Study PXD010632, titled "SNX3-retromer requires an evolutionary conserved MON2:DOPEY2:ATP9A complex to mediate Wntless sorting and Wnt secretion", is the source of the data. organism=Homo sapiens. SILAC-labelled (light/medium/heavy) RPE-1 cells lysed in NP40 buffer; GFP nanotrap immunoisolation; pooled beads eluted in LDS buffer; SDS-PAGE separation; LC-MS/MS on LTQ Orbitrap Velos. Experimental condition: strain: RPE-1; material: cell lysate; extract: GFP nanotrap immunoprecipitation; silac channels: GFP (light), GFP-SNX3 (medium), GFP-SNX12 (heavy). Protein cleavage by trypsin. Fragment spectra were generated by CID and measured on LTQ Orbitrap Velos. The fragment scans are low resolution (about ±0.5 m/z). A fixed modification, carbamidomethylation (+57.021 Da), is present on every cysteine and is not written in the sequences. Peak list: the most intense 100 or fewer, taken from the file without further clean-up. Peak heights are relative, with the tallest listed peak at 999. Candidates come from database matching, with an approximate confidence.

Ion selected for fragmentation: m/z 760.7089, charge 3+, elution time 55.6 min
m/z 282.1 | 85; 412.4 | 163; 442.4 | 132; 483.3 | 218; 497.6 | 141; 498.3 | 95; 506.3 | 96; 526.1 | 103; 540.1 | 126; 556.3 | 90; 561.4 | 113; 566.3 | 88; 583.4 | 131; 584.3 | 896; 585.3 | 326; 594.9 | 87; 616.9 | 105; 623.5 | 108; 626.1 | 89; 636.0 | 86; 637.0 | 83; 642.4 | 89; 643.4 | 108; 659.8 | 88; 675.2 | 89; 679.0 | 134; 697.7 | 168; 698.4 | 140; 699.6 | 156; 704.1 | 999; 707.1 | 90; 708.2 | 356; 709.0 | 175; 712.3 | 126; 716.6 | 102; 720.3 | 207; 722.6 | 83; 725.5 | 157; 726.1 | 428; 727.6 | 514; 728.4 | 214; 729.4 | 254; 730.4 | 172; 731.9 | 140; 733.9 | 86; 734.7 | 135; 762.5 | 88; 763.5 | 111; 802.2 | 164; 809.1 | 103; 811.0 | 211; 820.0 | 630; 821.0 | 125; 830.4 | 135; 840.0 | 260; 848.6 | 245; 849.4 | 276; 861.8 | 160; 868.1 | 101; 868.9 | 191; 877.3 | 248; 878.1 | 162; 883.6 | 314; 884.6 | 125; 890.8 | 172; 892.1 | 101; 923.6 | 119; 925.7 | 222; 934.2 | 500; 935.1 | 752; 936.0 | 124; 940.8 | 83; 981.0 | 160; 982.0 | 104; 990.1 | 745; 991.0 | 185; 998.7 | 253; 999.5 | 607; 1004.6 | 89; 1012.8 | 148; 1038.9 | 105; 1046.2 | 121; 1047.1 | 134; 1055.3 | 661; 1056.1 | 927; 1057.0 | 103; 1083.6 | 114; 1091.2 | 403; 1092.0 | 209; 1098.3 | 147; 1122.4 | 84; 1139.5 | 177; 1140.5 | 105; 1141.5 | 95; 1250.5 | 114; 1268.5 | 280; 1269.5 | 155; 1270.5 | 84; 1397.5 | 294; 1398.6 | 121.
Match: VALENDDR(+10.01)SEEEK(+8.01)YTAVQR(+10.01)
Estimated confidence: 0.99
Molecular formula: C75[13C]18H150N18[15N]10O37 | Monoisotopic mass: 2279.1024 Da | Precursor mass error: +1.1 ppm | Backbone bonds with an ion: 12 of 18 | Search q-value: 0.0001 | From protein: Ataxin-2 (ATXN2, Q99700) | Protein positions: 458-476 | Organism: Homo sapiens | Residues whose order the peaks leave open: L3-E4, D7-S9, K13-Y14, V17-R19
Assignments:
m/z 442.4: y7 2+
m/z 483.3: y4
m/z 566.3: y5-H2O or b14 3+
m/z 584.3: y5
m/z 585.3: y5 13C
m/z 636.0: y10 2+
m/z 699.6: b12 2+ or b18 3+
m/z 704.1: y17 3+
m/z 727.6: y18 3+
m/z 820.0: y13 2+
m/z 849.4: b14 2+
m/z 877.3: y14 2+
m/z 883.6: y7
m/z 884.6: y7 13C
m/z 934.2: y15 2+
m/z 935.1: b16 2+
m/z 990.1: y16-H2O 2+
m/z 1055.3: y17 2+
m/z 1091.2: y18 2+
m/z 1139.5: b10
m/z 1140.5: b10 13C
m/z 1250.5: b11-H2O
m/z 1268.5: b11
m/z 1269.5: b11 13C
m/z 1397.5: b12
m/z 1398.6: b12 13C